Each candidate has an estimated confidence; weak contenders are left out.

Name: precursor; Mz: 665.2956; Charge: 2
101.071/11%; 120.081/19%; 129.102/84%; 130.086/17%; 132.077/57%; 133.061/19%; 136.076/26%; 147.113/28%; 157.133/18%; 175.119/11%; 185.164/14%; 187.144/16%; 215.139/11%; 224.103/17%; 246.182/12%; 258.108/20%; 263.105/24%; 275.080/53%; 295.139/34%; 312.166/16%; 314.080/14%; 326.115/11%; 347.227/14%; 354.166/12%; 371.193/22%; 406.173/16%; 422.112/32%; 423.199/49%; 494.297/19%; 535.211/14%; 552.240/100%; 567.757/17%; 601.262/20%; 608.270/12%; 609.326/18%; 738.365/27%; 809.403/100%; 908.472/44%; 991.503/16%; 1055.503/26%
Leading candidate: NC[Carbamidomethyl]M[Oxidation]VAEDFTVK
Reliability: secure
PTMs: carbamidomethylation on C2 and oxidation on M3
Chemical formula: C55H88N14O20S2
Mass error: +1.9 ppm
Bond coverage: 10 of 10
Source protein: Insulin-like growth factor 1 receptor (IGF1R, P08069)
Protein positions: 1140-1150
Observed mass: 1328.577 Da
Explained peaks: 147.113 y(1) | 246.182 y(2) | 347.227 y(3) | 494.297 y(4) | 609.326 y(5) | 738.365 y(6) | 809.403 y(7) | 908.472 y(8) | 1055.503 y(9) | 608.270 y(10)++ | 275.080 b(2) | 422.112 b(3) | 129.102 y(1)-H2O | 130.086 y(1)-NH3 | 991.503 y(9)-CH4SO | 120.081 imm(F)

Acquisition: The sample derives from Homo sapiens. Sample details: extract: multidrug inhibitor bead kinase enrichment; method: 2 m monolithic silica-C18 column, Q Exactive. For digestion, trypsin was used. The spectra were recorded with HCD fragmentation.